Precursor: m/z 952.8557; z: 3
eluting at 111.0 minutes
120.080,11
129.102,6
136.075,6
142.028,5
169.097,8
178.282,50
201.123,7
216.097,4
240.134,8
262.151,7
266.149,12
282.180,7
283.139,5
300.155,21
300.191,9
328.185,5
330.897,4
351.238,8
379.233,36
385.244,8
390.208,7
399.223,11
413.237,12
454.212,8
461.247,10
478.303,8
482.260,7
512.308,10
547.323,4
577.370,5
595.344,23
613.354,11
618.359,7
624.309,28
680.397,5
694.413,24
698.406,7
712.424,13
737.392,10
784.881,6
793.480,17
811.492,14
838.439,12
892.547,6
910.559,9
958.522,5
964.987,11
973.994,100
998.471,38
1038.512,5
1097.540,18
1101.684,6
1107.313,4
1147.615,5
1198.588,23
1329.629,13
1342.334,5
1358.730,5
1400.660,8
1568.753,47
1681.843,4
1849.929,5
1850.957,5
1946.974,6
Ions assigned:
- 262.151: y2 +SR
- 390.208: y3 +Q
- 461.247: y4 +A
- 624.309: y5 +Y
- 737.392: y6 +L
- 838.439: y7 +T
- 998.471: y8 +C(+57.02)
- 1097.540: y9 +V
- 1198.588: y10 +T
- 1329.629: y11 +M
- 1400.660: y12 +A
- 1568.753: y14 +PA
- 784.881: y14 2+
- 1681.843: y15 +L
- 1849.929: y17 +PA
- 1946.974: y18 +P
- 973.994: y18 2+
- 300.155: b3 +ALD
- 413.237: b4 +L
- 512.308: b5 +V
- 613.354: b6 +T
- 712.424: b7 +V
- 811.492: b8 +V
- 910.559: b9 +V
- 964.987: y18-H2O 2+
- 595.344: b6-H2O
- 694.413: b7-H2O
- 793.480: b8-H2O
- 892.547: b9-H2O
- 385.244: a4
- 169.097: internal-PA
- 201.123: internal-VT
- 216.097: internal-QS
- 240.134: internal-PAA
- 266.149: internal-PPA
- 282.180: internal-PAL
- 300.191: internal-VTV
- 328.185: internal-DLV
- 379.233: internal-PPAL
- 547.323: internal-PPALPA
- 136.075: Y immonium
Best match: ALDLVTVVVPPALPAAMTVC(+57.02)TLYAQSR
Est. probability: 0.90
Mods: carbamidomethylation on C20 | Molecular formula: C128H214N32O37S2 | Share of listed intensity explained: 77% | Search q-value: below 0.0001 | From protein: Polyamine-transporting ATPase 13A2 (ATP13A2, Q9NQ11) | Location: 461-487 | Protein's organism: Homo sapiens | Measured neutral mass: 2855.545 Da | Order taken from the database: A1-D3, P11-A12, P14-A15, S26-R27

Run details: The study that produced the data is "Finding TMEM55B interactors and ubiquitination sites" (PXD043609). Organism of origin: Homo sapiens. The sample: strain: U2OS; material: cells; genotype: overexpression of TMEM55B-GFP; extract: GFP immunoprecipitation, gel bands. Digestion was done with trypsin. Fragment spectra were generated by HCD and measured on Orbitrap Fusion Lumos.